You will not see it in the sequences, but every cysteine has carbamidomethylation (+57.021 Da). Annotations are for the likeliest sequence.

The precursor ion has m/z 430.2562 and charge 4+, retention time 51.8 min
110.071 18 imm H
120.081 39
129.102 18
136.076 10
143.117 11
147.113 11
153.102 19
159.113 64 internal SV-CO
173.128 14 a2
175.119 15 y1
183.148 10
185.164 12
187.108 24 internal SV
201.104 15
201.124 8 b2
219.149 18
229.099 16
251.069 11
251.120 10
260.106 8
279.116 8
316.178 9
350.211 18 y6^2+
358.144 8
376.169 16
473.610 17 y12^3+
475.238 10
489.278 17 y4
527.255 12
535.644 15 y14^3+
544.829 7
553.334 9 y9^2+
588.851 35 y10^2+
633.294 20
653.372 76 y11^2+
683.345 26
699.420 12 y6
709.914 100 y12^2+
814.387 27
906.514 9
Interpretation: ISVLEALRHPIQVSR (0.99)
Modified residues: none
Formula: C76H132N24O21
Precursor mass error: -2.4 ppm
Taxon: Mus musculus
Neutral mass: 1716.996 Da

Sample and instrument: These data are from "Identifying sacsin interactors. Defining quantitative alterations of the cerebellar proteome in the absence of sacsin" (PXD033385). Species in the dataset: Homo sapiens and Mus musculus. Recorded for this sample: strain: C57BL/6; material: cerebellum; genotype: Sacs knockout; extract: whole tissue lysate (8 M urea); method: Orbitrap Exploris 480. For digestion, trypsin was used. Dissociation method: HCD.